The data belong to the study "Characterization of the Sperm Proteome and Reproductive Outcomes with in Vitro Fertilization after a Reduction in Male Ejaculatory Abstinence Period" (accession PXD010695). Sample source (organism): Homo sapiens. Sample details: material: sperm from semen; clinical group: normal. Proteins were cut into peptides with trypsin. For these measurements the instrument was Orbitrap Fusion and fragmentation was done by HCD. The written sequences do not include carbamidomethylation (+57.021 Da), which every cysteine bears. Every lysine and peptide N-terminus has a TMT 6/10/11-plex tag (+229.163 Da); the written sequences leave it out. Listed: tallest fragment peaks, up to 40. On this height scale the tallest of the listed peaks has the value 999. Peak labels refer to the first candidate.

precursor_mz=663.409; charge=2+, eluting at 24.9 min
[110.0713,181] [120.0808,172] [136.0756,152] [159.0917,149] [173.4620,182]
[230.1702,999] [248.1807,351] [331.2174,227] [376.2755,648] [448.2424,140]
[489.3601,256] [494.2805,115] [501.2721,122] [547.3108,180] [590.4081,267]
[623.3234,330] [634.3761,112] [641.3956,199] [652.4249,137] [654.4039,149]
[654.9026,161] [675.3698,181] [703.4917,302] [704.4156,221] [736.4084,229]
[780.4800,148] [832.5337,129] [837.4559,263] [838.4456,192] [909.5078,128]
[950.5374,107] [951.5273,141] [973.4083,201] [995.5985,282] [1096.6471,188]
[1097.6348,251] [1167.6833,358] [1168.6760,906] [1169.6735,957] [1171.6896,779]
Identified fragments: {"376.2755": "y1+", "489.3601": "y2+", "590.4081": "y3+", "703.4917": "y4+", "832.5337": "y5+", "995.5985": "y6+", "331.2174": "b1+", "494.2805": "b2+", "623.3234": "b3+", "736.4084": "b4+", "837.4559": "b5+", "950.5374": "b6+", "654.4039": "parent-H2O++", "136.0756": "imm. Y", "230.1702": "whole tag", "654.9026": "parent-H2O++ isotope"}
Match: TYELTLK
Estimated probability: 50%
Not ruled out: TYEITLK, 50%
Precursor neutral mass: 1324.803 Da